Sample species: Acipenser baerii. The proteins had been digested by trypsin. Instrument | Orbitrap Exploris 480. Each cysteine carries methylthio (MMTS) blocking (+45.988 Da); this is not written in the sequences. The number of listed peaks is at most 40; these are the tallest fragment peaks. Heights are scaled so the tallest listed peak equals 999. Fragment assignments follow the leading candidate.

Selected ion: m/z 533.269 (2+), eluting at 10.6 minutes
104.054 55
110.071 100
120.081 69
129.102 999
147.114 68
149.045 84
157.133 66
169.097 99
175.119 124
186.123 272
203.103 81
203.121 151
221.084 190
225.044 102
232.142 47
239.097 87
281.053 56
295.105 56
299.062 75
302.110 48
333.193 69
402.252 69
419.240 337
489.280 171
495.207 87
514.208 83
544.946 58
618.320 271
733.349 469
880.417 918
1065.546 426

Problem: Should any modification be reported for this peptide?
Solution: The answer is no.

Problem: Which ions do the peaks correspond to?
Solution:
F immonium: 120.08
b2-NH3: 169.10
y1: 175.12
b2: 186.12
y2: 232.14
b3: 333.19
y4: 402.25
y5: 489.28
y6: 618.32
y7: 733.35
y8: 880.42

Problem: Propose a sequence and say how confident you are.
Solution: GKFDESAVGR
Match probability: 99%
Other candidates: none in contention

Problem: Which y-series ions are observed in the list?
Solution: y1, y2, y4, y5, y6, y7 and y8.

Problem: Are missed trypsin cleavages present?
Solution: 1, located after K2.